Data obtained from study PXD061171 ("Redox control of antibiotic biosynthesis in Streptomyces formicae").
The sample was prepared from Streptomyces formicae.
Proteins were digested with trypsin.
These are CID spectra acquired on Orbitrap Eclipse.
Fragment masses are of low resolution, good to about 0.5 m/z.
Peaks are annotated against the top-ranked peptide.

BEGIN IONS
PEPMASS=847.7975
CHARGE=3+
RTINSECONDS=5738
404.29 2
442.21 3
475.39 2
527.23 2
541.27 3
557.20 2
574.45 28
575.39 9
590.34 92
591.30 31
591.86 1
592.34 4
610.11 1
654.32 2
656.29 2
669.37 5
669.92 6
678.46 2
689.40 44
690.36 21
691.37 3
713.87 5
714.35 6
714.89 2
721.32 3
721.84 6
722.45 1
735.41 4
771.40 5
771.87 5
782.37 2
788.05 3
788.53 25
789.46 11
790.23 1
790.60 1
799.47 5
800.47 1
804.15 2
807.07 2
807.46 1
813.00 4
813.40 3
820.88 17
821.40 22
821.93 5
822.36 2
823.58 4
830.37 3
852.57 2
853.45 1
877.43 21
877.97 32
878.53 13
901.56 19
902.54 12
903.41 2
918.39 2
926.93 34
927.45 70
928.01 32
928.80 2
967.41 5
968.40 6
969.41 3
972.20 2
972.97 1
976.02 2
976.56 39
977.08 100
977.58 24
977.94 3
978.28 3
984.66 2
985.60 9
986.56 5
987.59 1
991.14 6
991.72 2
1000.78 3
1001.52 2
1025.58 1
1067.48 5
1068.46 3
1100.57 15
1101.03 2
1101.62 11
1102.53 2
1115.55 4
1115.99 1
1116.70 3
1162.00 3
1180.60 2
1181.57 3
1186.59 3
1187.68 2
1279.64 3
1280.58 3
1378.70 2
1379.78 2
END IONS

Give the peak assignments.
590.34 = y6; 689.40 = y7; 788.53 = y8; 901.56 = y9; 1115.55 = y11; 1186.59 = y12; 984.66 = y20++; 475.39 = b2; 574.45 = b3; 799.47 = b6; 985.60 = b7; 1100.57 = b8; 678.46 = b11++; 713.87 = b12++; 821.40 = b14++; 877.97 = b15++; 927.45 = b16++; 976.56 = b17++; 575.39 = b3 iso1; 591.30 = y6 iso1; 690.36 = y7 iso1; 789.46 = y8 iso1; 800.47 = b6 iso1; 902.54 = y9 iso1; 986.56 = b7 iso1

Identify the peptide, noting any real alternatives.
(+304.21)-VAVPGAWDPSAADVIVVPGGGFR
Confidence: firm, 99%